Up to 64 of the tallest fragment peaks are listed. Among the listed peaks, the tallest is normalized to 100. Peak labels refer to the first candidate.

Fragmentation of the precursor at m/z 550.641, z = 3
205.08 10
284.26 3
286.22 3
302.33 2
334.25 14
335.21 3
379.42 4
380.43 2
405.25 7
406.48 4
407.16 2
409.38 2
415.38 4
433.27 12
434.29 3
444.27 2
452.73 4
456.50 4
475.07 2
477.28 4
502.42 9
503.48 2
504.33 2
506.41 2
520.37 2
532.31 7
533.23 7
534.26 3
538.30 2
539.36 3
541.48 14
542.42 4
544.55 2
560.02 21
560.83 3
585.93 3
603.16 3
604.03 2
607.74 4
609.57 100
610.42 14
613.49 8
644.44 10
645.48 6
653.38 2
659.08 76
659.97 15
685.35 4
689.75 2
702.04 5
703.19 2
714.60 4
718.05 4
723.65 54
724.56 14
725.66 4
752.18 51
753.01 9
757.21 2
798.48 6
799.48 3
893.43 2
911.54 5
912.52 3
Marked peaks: 644.44 y5; 502.42 y8++; 560.02 y9++; 609.57 y10++; 659.08 y11++; 723.65 y12++; 752.18 y13++; 205.08 b2; 334.25 b3; 433.27 b4; 532.31 b5; 893.43 b8; 434.29 b4 isotope; 645.48 y5 isotope
Candidate: FGEVVDVFIPKPFR
Certainty: 0.99
Intensity explained: 63%; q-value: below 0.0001; Organism: Magallana gigas; Precursor neutral mass: 1648.901 Da

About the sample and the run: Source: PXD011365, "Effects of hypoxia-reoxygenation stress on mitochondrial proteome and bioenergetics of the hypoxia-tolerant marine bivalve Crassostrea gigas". Species: Magallana gigas. Conditions of this sample: material: gill mitochondria; extract: phosphoprotein-enriched mitochondrial proteins. Cleaved with trypsin. Fragments were measured at unit resolution, so match them within 0.5 m/z.